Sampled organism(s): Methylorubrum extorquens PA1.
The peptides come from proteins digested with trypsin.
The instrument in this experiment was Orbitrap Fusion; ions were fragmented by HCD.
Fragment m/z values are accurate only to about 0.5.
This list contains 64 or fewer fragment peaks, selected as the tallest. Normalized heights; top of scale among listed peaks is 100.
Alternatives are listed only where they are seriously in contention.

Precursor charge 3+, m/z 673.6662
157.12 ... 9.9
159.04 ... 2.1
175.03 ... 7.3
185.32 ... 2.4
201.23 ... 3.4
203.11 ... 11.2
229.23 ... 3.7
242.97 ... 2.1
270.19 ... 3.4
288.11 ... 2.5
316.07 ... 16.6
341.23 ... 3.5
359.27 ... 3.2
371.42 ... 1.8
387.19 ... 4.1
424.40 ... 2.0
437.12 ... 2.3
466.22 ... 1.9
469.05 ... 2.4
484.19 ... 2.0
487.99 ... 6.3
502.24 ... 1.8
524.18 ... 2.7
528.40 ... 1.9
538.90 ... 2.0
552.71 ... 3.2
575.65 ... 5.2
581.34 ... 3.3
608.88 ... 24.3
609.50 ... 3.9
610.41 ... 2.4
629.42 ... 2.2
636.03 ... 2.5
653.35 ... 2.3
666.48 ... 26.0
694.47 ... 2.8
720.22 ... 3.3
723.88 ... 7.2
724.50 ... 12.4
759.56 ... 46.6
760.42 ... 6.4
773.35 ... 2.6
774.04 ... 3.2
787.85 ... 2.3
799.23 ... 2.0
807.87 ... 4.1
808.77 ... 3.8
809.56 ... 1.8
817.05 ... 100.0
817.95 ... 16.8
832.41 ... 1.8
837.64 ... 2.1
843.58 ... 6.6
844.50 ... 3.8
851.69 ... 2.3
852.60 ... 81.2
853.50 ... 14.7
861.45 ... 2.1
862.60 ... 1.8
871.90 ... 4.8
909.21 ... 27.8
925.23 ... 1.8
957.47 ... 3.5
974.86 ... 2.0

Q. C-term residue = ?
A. Arginine, symbol R.

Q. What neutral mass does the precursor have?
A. That works out to 2017.977 Da: (m/z − 1.00728) × 3.

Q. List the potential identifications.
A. SDLADADDLETLMAGIGRR (0.99)

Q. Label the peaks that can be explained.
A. 629.42: y6, 608.88: y11 2+, 666.48: y12 2+, 723.88: y13 2+, 759.56: y14 2+, 817.05: y15 2+, 852.60: y16 2+, 909.21: y17 2+, 203.11: b2, 316.07: b3, 387.19: b4, 502.24: b5, 157.12: y1-H2O, 484.19: b5-H2O, 288.11: a3

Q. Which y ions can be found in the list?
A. y6, y11, y12, y13, y14, y15, y16 and y17.

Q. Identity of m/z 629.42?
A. m/z 629.42 is assigned as y6, that is, the last 6 residues (AGIGRR), charge 1+.

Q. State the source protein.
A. Gamma-glutamyl phosphate reductase (proA, A9W6Q2), residues 8 to 26.